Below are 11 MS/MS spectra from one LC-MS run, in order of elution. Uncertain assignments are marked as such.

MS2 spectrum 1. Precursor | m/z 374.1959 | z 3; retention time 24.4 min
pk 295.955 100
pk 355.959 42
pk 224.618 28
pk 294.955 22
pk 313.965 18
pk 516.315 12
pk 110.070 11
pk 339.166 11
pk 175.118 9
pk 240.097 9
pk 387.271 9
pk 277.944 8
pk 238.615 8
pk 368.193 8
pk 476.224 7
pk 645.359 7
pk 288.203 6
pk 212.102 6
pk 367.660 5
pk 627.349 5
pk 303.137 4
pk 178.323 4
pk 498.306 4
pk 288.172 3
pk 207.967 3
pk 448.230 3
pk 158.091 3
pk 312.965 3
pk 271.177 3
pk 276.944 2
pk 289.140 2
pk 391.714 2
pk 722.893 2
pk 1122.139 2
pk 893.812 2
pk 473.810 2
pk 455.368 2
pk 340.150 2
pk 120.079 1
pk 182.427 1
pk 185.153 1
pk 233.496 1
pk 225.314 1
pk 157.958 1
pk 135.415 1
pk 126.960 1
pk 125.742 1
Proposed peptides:
- QE(-18.01)VHEEVLR	85%
- another sequence or form	15%
Precursor error: -1.2 ppm | Share of listed intensity explained: 34% | Bond coverage: 7 of 8
Peak identities: 516.315: y4 | 110.070: imm. H | 339.166: b3 | 175.118: y1 | 240.097: b2 | 387.271: y3 | 238.615: b4++ | 368.193: precursor-H2O+++ | 476.224: b4 | 645.359: y5 | 288.203: y2 | 212.102: a2 | 367.660: b6++ | 627.349: y5-H2O | 303.137: b5++ | 498.306: y4-H2O | 448.230: a4 | 158.091: y1-NH3 | 271.177: y2-NH3 | 391.714: y6++

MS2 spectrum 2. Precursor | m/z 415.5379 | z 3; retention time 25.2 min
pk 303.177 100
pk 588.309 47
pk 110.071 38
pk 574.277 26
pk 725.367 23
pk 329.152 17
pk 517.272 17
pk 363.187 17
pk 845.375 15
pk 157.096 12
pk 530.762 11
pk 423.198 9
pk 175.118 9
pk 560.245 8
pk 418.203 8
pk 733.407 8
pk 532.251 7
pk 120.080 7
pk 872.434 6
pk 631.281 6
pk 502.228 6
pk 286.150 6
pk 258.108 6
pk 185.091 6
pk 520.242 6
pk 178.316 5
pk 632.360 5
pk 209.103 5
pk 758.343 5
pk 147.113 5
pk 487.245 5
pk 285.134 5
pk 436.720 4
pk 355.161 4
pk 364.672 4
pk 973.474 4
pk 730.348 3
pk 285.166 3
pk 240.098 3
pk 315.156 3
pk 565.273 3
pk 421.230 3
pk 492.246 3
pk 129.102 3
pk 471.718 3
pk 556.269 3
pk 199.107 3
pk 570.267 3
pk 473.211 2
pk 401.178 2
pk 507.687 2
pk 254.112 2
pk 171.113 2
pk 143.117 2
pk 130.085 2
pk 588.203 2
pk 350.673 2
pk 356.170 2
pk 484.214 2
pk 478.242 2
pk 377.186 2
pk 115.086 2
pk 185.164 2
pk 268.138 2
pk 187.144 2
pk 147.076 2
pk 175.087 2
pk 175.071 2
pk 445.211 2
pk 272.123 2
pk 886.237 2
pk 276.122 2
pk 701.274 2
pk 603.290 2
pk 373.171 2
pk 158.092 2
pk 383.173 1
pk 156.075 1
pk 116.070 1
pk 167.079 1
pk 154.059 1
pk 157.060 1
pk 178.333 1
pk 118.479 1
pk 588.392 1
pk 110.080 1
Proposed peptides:
- PSSTFHAVDQR	99%
Precursor error: -2.1 ppm | Share of listed intensity explained: 77% | Bond coverage: 10 of 10
Peak identities: 303.177: y2 | 588.309: y5 | 110.071: imm. H | 574.277: y10++ | 725.367: y6 | 329.152: b6++ | 517.272: y4 | 363.187: y6++ | 157.096: a2 | 530.762: y9++ | 423.198: int(HAVD) | 175.118: y1 | 418.203: y3 | 120.080: imm. F | 872.434: y7 | 502.228: b5-H2O | 286.150: y2-NH3 | 185.091: b2 | 520.242: b5 | 209.103: int(HA) | 487.245: y8++ | 285.134: int(FH) | 436.720: y7++ | 355.161: b4-H2O | 364.672: b7++ | 973.474: y8 | 285.166: y2-H2O | 565.273: y10-H2O++ | 492.246: a5 | 471.718: b9++ | 473.211: int(STFH) | 401.178: y3-NH3 | 254.112: b3-H2O | 171.113: int(AV) | 143.117: int(AV-CO) | 356.170: int(FHA) | 478.242: y8-H2O++ | 147.076: int(SS-CO) | 175.071: int(SS) | 272.123: b3 | 373.171: b4 | 158.092: y1-NH3 | 167.079: b2-H2O | 157.060: int(SS-H2O)

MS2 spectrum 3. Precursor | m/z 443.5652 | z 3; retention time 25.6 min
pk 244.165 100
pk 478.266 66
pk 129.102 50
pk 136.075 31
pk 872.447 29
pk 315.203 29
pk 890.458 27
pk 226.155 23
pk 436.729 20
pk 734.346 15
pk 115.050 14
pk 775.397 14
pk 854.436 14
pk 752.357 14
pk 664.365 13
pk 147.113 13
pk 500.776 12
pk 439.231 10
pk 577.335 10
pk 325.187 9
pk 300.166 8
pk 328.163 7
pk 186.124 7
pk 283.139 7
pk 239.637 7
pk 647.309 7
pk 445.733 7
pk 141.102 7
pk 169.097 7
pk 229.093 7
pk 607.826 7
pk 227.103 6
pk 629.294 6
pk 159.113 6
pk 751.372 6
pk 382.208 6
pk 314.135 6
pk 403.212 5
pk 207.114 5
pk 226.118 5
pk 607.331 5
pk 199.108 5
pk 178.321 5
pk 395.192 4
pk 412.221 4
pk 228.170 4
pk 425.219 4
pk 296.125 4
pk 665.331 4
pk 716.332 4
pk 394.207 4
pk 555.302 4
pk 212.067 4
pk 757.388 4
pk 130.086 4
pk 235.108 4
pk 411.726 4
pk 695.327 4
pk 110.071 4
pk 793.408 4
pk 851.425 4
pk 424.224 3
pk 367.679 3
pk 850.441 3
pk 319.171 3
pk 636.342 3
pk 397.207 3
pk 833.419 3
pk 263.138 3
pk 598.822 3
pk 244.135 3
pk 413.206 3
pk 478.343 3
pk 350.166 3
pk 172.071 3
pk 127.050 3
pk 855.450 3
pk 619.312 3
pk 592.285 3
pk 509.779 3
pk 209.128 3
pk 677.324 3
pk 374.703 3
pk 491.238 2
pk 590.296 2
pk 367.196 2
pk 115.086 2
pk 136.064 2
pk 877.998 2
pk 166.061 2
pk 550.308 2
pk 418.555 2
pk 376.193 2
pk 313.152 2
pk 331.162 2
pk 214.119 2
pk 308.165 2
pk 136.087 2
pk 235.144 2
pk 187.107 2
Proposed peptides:
- GGN(-17.03)VKPESVYAPK	65%
- another sequence or form	35%
Peak identities: 244.165: y2 | 478.266: y4 | 129.102: y1-H2O | 136.075: imm. Y | 872.447: y8-H2O | 315.203: y3 | 890.458: y8 | 226.155: y2-H2O | 436.729: y8-H2O++ | 734.346: b8-H2O | 115.050: b2 | 775.397: y7-H2O | 752.357: b8 | 664.365: y6 | 147.113: y1 | 500.776: y9-H2O++ | 439.231: b5 | 577.335: y5 | 325.187: int(N(-17.03)VK) | 239.637: y4++ | 647.309: b7-H2O | 445.733: y8++ | 141.102: int(AP-CO) | 169.097: int(AP) | 607.826: y11++ | 227.103: int(PE) | 159.113: int(SV-CO) | 382.208: int(GN(-17.03)VK) | 314.135: int(PES) | 207.114: int(YA-CO) | 199.108: int(PE-CO) | 228.170: int(VK) | 296.125: int(PES-H2O) | 665.331: b7 | 212.067: b3 | 130.086: y1-NH3 | 235.108: int(YA) | 793.408: y7 | 851.425: b9 | 367.679: b8-H2O++ | 636.342: y12++ | 397.207: y7++ | 833.419: b9-H2O | 263.138: int(VY) | 598.822: y11-H2O++ | 413.206: int(PESV) | 509.779: y9++ | 550.308: y10-H2O++ | 235.144: int(VY-CO) | 187.107: int(SV)

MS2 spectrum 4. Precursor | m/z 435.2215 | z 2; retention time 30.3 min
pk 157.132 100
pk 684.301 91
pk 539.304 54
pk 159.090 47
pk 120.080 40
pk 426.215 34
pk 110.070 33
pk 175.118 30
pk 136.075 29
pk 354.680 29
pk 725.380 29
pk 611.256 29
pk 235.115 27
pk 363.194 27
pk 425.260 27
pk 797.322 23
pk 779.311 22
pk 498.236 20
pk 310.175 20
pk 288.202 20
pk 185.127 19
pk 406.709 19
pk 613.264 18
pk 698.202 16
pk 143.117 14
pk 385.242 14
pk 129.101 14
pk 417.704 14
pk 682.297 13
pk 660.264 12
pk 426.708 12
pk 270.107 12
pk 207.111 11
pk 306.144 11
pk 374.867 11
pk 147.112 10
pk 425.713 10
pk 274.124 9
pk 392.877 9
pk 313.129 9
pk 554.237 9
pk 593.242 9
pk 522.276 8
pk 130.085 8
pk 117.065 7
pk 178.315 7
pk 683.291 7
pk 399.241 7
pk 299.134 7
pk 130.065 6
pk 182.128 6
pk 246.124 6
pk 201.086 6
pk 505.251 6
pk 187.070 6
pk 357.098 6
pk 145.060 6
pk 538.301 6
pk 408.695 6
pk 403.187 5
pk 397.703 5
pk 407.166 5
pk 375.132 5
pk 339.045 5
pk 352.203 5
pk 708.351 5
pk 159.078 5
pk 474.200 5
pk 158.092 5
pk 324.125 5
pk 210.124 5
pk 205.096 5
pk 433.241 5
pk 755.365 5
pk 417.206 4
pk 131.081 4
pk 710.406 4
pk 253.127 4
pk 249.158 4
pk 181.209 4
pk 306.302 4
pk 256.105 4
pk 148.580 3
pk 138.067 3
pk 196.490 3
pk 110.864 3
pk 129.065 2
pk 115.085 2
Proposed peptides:
- GSWNHIR	99%
Precursor error: -2.2 ppm | Share of listed intensity explained: 33% | Bond coverage: 6 of 6
Peak identities: 539.304: y4 | 159.090: imm. W | 426.215: precursor-H2O++ | 110.070: imm. H | 175.118: y1 | 354.680: y5-NH3++ | 725.380: y5 | 363.194: y5++ | 425.260: y3 | 288.202: y2 | 406.709: y6++ | 426.708: precursor-NH3++ | 313.129: b3-H2O | 522.276: y4-NH3 | 117.065: a2 | 145.060: b2 | 397.703: y6-H2O++ | 708.351: y5-NH3 | 158.092: y1-NH3

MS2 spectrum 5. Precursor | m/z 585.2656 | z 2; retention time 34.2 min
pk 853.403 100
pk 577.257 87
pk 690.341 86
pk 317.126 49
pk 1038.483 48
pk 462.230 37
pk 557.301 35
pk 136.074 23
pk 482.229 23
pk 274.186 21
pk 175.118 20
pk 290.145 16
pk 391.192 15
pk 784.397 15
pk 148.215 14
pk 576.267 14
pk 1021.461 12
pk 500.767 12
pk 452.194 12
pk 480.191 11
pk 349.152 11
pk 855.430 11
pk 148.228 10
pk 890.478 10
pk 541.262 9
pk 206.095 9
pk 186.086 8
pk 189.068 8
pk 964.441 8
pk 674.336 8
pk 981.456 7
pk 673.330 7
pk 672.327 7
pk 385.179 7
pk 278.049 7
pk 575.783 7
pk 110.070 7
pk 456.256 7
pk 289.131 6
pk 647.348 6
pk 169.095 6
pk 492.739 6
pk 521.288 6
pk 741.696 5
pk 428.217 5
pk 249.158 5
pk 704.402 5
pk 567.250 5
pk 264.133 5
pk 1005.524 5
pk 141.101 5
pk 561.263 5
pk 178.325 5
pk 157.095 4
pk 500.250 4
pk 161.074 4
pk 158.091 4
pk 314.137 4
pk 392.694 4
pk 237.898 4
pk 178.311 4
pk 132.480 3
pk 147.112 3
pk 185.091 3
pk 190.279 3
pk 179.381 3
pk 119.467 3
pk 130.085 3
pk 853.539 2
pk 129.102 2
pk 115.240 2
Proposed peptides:
- MGQYLDATN(+0.98)R	99%
Precursor error: -1.4 ppm | Share of listed intensity explained: 64% | Bond coverage: 9 of 9
Peak identities: 853.403: y7 | 577.257: y5 | 690.341: y6 | 317.126: b3 | 1038.483: y9 | 462.230: y4 | 136.074: imm. Y | 482.229: y8-H2O++ | 175.118: y1 | 290.145: y2 | 391.192: y3 | 1021.461: y9-NH3 | 452.194: a4 | 480.191: b4 | 349.152: int(GQY) | 186.086: int(GQ) | 189.068: b2 | 964.441: y8-NH3 | 981.456: y8 | 672.327: y6-H2O | 289.131: y5++ | 161.074: a2 | 158.091: y1-NH3

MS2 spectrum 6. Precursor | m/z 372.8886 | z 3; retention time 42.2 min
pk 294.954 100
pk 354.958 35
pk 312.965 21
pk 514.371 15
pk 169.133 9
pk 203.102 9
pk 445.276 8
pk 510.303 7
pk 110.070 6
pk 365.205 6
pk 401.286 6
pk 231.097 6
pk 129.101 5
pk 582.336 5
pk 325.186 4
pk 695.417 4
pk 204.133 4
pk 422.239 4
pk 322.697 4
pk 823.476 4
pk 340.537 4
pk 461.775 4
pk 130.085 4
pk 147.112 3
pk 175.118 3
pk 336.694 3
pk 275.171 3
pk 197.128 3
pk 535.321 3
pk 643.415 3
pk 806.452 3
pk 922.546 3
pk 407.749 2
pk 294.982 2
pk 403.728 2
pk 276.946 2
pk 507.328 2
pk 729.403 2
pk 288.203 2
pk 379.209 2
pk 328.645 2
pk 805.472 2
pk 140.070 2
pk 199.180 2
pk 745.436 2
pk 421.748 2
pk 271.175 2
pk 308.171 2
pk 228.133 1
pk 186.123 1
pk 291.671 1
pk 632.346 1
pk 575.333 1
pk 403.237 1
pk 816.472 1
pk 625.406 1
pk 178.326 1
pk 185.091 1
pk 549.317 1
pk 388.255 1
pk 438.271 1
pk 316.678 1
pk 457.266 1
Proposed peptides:
- PPVQLHGLAGK	99%
Precursor error: -1.0 ppm | Share of listed intensity explained: 31% | Bond coverage: 10 of 10
Peak identities: 445.276: y5 | 510.303: y10++ | 110.070: imm. H | 365.205: b7++ | 129.101: y1-H2O | 582.336: y6 | 325.186: int(PVQ) | 695.417: y7 | 204.133: y2 | 422.239: b4 | 823.476: y8 | 340.537: y10+++ | 461.775: y9++ | 130.085: y1-NH3 | 147.112: y1 | 336.694: b6++ | 275.171: y3 | 535.321: b5 | 806.452: y8-NH3 | 922.546: y9 | 403.728: y8-NH3++ | 507.328: a5 | 729.403: b7 | 379.209: int(QLH) | 421.748: b8++ | 308.171: int(LHG) | 186.123: y2-H2O | 291.671: y6++ | 632.346: int(PVQLHG) | 575.333: int(PVQLH) | 388.255: y4 | 438.271: int(PVQL) | 457.266: b9++

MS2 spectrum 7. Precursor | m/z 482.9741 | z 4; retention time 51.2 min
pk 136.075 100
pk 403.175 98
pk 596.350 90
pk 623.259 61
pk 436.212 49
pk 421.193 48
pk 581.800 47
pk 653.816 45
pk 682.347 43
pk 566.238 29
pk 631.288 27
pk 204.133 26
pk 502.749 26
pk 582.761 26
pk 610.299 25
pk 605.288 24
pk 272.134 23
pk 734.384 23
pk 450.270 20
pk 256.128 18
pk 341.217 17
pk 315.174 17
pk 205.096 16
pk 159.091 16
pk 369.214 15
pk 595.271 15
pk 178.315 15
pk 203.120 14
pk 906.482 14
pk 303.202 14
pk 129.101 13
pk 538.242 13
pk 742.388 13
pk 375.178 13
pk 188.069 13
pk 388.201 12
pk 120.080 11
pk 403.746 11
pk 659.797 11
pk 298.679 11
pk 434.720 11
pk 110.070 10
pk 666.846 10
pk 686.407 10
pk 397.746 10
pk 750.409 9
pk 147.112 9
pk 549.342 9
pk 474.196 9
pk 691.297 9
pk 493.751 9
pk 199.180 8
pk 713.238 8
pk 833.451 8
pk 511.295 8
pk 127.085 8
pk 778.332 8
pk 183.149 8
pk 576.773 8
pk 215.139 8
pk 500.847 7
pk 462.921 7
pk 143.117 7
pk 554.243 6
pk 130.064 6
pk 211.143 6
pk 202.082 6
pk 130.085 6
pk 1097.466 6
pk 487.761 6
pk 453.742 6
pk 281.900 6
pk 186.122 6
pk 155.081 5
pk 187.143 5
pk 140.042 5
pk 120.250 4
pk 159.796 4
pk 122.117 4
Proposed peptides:
- RDMYGP(+15.99)GC(+125.05)GYHVFVGK picked at isotope +2	90%
Share of listed intensity explained: 34% | Bond coverage: 10 of 15
Peak identities: 136.075: imm. Y | 403.175: b3 | 623.259: b5 | 566.238: b4 | 204.133: y2 | 272.134: b2 | 450.270: y4 | 906.482: y8 | 303.202: y3 | 129.101: y1-H2O | 538.242: a4 | 375.178: a3 | 120.080: imm. F | 110.070: imm. H | 147.112: y1 | 549.342: y5 | 130.085: y1-NH3 | 453.742: y8++ | 186.122: y2-H2O

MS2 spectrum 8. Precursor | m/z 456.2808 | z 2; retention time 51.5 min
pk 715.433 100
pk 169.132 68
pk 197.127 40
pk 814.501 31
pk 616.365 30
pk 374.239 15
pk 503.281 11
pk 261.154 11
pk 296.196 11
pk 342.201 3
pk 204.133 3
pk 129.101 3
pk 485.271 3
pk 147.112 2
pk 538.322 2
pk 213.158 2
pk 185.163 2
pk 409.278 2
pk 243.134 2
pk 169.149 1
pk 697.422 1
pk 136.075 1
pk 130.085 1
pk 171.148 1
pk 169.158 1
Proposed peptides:
- PVVLELGGK	90%
Precursor error: -1.9 ppm | Share of listed intensity explained: 99% | Bond coverage: 8 of 8
Peak identities: 715.433: y7 | 169.132: a2 | 197.127: b2 | 814.501: y8 | 616.365: y6 | 374.239: y4 | 503.281: y5 | 261.154: y3 | 296.196: b3 | 342.201: int(VLE) | 204.133: y2 | 129.101: y1-H2O | 485.271: y5-H2O | 147.112: y1 | 538.322: b5 | 213.158: int(VL) | 185.163: int(VL-CO) | 409.278: b4 | 243.134: int(LE) | 697.422: y7-H2O | 130.085: y1-NH3

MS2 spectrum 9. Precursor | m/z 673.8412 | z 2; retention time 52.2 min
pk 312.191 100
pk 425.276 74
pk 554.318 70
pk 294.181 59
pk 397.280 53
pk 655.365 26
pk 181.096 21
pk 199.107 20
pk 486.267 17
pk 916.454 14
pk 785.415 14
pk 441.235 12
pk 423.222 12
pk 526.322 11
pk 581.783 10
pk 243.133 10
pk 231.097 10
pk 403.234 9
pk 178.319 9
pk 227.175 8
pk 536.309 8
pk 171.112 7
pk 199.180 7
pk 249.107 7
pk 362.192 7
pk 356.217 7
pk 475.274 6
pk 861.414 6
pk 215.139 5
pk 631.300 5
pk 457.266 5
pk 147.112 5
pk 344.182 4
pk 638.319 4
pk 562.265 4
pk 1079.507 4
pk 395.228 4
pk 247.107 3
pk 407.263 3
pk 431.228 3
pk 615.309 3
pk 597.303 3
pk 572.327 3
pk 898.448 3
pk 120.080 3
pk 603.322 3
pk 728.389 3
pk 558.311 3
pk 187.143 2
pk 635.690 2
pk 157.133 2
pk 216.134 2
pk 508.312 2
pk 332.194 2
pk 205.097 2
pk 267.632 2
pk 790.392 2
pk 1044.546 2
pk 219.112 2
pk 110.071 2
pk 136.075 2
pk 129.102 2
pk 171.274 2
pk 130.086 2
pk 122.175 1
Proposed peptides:
- ALT(-18.01)YMGLEPNQK	40%
- another sequence or form	60%
Peak identities: 486.267: y4 | 916.454: y8 | 785.415: y7 | 581.783: y10++ | 403.234: a4 | 861.414: b8 | 147.112: y1 | 638.319: y11++ | 562.265: b5 | 1079.507: y9 | 431.228: b4 | 615.309: y5 | 597.303: y5-H2O | 898.448: y8-H2O | 728.389: y6 | 157.133: a2 | 136.075: imm. Y | 129.102: y1-H2O | 130.086: y1-NH3

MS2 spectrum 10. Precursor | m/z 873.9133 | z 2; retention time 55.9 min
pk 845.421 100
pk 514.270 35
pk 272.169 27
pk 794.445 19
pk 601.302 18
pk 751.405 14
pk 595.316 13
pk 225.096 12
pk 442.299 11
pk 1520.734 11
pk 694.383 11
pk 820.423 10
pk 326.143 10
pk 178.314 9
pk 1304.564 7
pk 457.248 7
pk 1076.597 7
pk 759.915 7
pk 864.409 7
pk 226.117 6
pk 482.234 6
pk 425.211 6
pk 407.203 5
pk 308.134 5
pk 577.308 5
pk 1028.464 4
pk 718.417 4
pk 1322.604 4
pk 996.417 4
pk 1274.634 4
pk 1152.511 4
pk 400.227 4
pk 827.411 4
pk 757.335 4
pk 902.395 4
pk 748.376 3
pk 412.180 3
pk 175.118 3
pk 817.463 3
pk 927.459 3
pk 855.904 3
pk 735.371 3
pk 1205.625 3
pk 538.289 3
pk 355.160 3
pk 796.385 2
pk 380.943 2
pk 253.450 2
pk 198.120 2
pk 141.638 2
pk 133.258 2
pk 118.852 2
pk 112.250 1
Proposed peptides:
- SHTVGIVGC(+47.98)PFSGGQPR	90%
Precursor error: -2.0 ppm | Share of listed intensity explained: 69% | Bond coverage: 15 of 16
Peak identities: 845.421: y8 | 514.270: y5 | 272.169: y2 | 601.302: y6 | 751.405: b8 | 595.316: b6 | 225.096: b2 | 694.383: b7 | 326.143: b3 | 457.248: y4 | 226.117: int(QP) | 482.234: b5 | 425.211: b4 | 407.203: b4-H2O | 308.134: b3-H2O | 577.308: b6-H2O | 1322.604: y13 | 996.417: y9 | 1152.511: y11 | 400.227: y3 | 827.411: y8-H2O | 902.395: b9 | 748.376: y7 | 175.118: y1 | 198.120: int(QP-CO)

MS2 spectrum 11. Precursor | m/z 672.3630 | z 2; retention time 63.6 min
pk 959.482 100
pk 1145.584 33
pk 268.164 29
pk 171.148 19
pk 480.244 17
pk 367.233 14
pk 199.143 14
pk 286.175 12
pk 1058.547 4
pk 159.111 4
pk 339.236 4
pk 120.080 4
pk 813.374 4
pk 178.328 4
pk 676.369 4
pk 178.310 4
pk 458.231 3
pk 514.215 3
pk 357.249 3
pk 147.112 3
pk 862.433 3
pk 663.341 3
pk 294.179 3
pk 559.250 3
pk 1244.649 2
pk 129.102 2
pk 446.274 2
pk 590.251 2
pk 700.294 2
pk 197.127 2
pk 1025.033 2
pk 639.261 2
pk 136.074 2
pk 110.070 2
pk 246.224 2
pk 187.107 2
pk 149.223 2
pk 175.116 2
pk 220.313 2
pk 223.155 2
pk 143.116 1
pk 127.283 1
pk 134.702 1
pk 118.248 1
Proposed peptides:
- VVSVPGETEWLK	99%
Precursor error: -1.4 ppm | Share of listed intensity explained: 83% | Bond coverage: 8 of 11
Peak identities: 959.482: y8 | 1145.584: y10 | 268.164: b3-H2O | 171.148: a2 | 480.244: y8++ | 367.233: b4-H2O | 199.143: b2 | 286.175: b3 | 1058.547: y9 | 159.111: int(VS-CO) | 676.369: y5 | 514.215: int(PGETE) | 147.112: y1 | 862.433: y7 | 1244.649: y11 | 129.102: y1-H2O | 446.274: y3 | 700.294: int(PGETEW) | 197.127: int(VP) | 187.107: int(VS)

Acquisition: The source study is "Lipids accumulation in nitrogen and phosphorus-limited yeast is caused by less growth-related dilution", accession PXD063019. The study covers Yarrowia lipolytica and Rhodotorula toruloides. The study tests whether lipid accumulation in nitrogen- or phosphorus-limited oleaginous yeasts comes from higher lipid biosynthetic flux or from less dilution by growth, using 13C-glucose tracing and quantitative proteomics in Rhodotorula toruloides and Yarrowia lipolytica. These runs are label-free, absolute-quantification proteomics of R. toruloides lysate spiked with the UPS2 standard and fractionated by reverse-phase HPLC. Experimental condition: strain: IFO0880; material: cells; method: label-free data-dependent acquisition, Orbitrap Fusion Lumos. Protein cleavage by trypsin. Method used for fragmentation: HCD.